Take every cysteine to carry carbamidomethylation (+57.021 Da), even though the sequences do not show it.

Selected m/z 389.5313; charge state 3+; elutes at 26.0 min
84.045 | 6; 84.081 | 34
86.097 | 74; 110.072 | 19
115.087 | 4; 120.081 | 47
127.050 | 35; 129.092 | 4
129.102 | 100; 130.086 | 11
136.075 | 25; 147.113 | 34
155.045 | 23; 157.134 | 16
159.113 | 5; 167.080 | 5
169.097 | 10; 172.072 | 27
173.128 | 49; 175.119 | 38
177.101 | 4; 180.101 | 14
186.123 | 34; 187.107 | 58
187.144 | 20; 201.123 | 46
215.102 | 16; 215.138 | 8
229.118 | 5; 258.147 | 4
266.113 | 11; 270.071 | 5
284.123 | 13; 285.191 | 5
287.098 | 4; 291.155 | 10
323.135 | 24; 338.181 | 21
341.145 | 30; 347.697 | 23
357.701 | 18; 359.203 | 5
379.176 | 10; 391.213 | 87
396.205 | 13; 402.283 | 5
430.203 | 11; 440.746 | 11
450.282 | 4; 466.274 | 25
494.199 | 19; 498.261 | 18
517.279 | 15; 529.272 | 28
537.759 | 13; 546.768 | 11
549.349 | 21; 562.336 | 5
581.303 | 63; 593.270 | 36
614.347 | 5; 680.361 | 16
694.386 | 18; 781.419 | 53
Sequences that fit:
* GNDVSLDKYR, 0.99
Modifications: none | Elemental formula: C49H79N15O18 | Monoisotopic mass: 1165.5728 Da | Precursor error: -0.6 ppm | Explained intensity: 40% | Backbone bonds with an ion: 8 of 9 | From protein: Glutathione peroxidase (100114603, A0A7M7G8T9) | Species: Nasonia vitripennis | Residues the ladder does not order: G1-N2
Ion assignments: 84.081 (Imm-K-NH3), 86.097 (Imm-L/I), 136.075 (Imm-Y), 155.045 (b(2)-NH3), 172.072 (b(2)), 175.119 (y(1)), 270.071 (b(3)-NH3), 287.098 (b(3)), 291.155 (y(4)++), 338.181 (y(2)), 347.697 (y(5)++), 391.213 (y(6)++), 440.746 (y(7)++), 466.274 (y(3)), 498.261 (y(8)++), 546.768 (y(9)-NH3++), 581.303 (y(4)), 694.386 (y(5)), 781.419 (y(6))

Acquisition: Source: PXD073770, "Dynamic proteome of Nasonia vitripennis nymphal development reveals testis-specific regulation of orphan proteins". Sample origin: Nasonia vitripennis. Cleavage enzyme: trypsin. Source instrument: Q Exactive HF.